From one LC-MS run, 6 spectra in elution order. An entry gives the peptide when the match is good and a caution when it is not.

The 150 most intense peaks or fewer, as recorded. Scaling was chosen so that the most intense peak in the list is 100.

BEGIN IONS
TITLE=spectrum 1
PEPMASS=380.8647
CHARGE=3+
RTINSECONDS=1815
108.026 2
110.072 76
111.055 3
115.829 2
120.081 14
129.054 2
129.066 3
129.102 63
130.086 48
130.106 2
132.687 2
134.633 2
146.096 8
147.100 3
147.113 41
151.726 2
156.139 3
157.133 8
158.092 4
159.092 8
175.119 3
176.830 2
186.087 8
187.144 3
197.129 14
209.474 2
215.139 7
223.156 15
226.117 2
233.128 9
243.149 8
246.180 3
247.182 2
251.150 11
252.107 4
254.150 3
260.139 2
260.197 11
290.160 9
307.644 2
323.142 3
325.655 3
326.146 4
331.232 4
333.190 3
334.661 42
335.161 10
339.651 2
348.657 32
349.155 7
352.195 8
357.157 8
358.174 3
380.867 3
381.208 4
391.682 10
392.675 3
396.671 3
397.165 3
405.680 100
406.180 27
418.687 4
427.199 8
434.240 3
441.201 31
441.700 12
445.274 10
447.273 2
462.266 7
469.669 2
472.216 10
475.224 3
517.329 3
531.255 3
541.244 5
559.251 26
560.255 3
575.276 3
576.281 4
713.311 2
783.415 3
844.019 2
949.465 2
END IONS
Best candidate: [+26.0157]-PFSNSHNALK (0.90)
From protein: Creatine kinase B-type (CKB, P12277) | Organism: Homo sapiens | Order not shown by the fragments: P1-S3
Annotated peaks: 110.07: imm H, 120.08: imm F, 129.10: y1-H2O, 130.09: y1-NH3, 130.11: y1-H2O isotope, 147.11: y1, 158.09: int NA-CO, 186.09: int NA, 243.15: a2, 252.11: int HN, 260.20: y2, 331.23: y3, 339.65: b6-H2O^2, 348.66: b6^2, 349.16: b6^2 isotope, 358.17: b3, 380.87: parent^3, 396.67: b7-H2O^2, 397.17: b7-NH3^2, 405.68: b7^2, 406.18: b7^2 isotope, 441.20: b8^2, 441.70: b8^2 isotope, 445.27: y4, 472.22: b4, 531.26: a5, 541.24: b5-H2O, 559.25: b5, 560.26: b5 isotope, 783.42: y7

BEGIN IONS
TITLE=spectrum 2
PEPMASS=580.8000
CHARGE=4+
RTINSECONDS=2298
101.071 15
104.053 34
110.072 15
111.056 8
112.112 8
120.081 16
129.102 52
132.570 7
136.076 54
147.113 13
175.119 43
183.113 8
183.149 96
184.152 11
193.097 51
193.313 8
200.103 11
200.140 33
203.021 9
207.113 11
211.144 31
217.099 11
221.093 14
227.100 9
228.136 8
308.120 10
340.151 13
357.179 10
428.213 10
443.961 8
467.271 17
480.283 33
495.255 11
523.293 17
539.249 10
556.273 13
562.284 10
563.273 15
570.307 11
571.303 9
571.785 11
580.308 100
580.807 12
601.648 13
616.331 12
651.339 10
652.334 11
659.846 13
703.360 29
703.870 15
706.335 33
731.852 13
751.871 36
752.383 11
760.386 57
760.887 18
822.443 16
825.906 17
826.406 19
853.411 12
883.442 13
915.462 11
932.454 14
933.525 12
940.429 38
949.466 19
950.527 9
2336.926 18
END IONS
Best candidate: QDLAQLMNSSGSHKDLAGKYR selected as M+1 (0.99)
From protein: COP9 signalosome complex subunit 4 (COPS4, Q9BT78) | Organism: Homo sapiens | Order not shown by the fragments: Q1-L3, G11-H13, D15-A17, G18-Y20
Annotated peaks: 101.07: a1, 104.05: imm M, 110.07: imm H, 136.08: imm Y, 175.12: y1, 340.15: b3-NH3, 357.18: b3, 428.21: b4, 523.29: y4, 539.25: b5-NH3, 556.27: b5, 616.33: y11^2, 651.34: b6-H2O, 652.33: b6-NH3, 659.85: y12^2, 703.36: y13^2, 751.87: y14-NH3^2, 760.39: y14^2, 760.89: y14^2 isotope, 822.44: y7, 825.91: y15^2, 826.41: y15^2 isotope, 933.53: y8-NH3, 950.53: y8

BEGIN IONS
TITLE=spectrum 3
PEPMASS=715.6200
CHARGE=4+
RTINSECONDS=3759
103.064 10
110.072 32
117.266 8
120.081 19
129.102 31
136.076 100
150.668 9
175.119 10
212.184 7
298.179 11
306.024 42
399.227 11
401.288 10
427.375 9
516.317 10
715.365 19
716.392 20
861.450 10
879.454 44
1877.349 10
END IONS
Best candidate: ELRYEGLMGKPSILTYQYAEDLIR selected as M+1 (0.65); else ELRYEGLMGKPSILTYQ[+0.9840]YAEDLIR (0.20)
The 1 Da shift has two readings: isotope or deamidation.
From protein: Haloacid dehalogenase-like hydrolase domain-containing 5 (HDHD5, Q9BXW7) | Organism: Homo sapiens
Annotated peaks, taking the likeliest candidate: 136.08: imm Y, 175.12: y1, 399.23: b3, 401.29: y3, 516.32: y4, 861.45: b7, 879.45: y7

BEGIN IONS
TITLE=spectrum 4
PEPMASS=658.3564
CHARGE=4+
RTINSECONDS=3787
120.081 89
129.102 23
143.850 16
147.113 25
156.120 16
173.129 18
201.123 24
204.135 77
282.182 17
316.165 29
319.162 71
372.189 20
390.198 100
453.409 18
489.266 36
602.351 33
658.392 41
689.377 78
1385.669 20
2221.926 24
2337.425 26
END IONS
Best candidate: FPALTQEQKKELSEIAQSIVAN[+0.9840]GK (0.90)
From protein: Fructose-bisphosphate aldolase B (ALDOB, P05062) | Organism: Homo sapiens | Order not shown by the fragments: F1-A3, L4-Q17
Annotated peaks: 120.08: imm F, 129.10: y1-H2O, 147.11: y1, 173.13: int LS-CO, 201.12: int LS, 204.14: y2, 282.18: int PAL, 316.17: b3, 319.16: y3, 372.19: y4-H2O, 390.20: y4, 489.27: y5, 602.35: y6, 689.38: y7

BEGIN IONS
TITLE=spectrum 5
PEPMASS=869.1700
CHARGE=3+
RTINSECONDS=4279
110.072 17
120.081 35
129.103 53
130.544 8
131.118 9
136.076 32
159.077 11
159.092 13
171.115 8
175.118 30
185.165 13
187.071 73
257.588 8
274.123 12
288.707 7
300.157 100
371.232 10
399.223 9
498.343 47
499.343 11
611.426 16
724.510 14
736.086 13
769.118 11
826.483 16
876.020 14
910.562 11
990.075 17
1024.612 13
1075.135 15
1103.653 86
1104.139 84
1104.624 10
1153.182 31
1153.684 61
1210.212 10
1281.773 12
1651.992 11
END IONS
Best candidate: GELVGGLDIVKELKENGELLPILR selected as M+1 (0.99)
From protein: Glutaredoxin-3 (GLRX3, O76003) | Organism: Homo sapiens | Order not shown by the fragments: G1-E2, G6-L7, D8-I9, K11-L13, K14-E15, G17-E18, P21-L23
Annotated peaks: 159.08: a2, 171.12: int GL, 175.12: y1, 187.07: b2, 300.16: b3, 371.23: a4, 399.22: b4, 498.34: y4, 499.34: y4 isotope, 611.43: y5, 724.51: y6, 769.12: y21^3, 826.48: y14^2, 876.02: y15^2, 910.56: y8, 990.08: y17^2, 1024.61: y9, 1075.14: y19^2, 1103.65: y20^2, 1153.18: y21^2, 1153.68: y21^2 isotope, 1281.77: y11, 1651.99: y14

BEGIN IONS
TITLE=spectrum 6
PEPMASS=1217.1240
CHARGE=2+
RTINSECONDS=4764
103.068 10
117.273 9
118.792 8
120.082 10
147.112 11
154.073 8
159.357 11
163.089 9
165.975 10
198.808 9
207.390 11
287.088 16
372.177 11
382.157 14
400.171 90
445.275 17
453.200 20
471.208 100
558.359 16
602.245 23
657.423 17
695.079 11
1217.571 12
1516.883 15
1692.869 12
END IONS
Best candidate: [+42.0106]-EDIAMWEVNEAFSLVVLANIK (0.40)
Annotated peaks: 120.08: imm F, 147.11: y1, 287.09: b2, 372.18: a3, 382.16: b3-H2O, 400.17: b3, 445.28: y4, 453.20: b4-H2O, 471.21: b4, 558.36: y5, 602.25: b5, 657.42: y6, 1516.88: y14

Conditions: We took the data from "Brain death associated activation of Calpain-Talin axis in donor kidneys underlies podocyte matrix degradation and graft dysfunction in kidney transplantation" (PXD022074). Organism of origin: Homo sapiens. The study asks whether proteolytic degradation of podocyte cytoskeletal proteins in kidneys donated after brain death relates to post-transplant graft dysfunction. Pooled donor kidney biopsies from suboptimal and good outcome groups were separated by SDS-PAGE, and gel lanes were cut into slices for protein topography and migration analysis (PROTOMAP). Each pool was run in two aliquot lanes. Sample details: run type: fraction series; material: kidney cortex biopsy, pooled; fraction: gel slice 15. For digestion, trypsin was used. Mass spectrometer used: Q Exactive HF.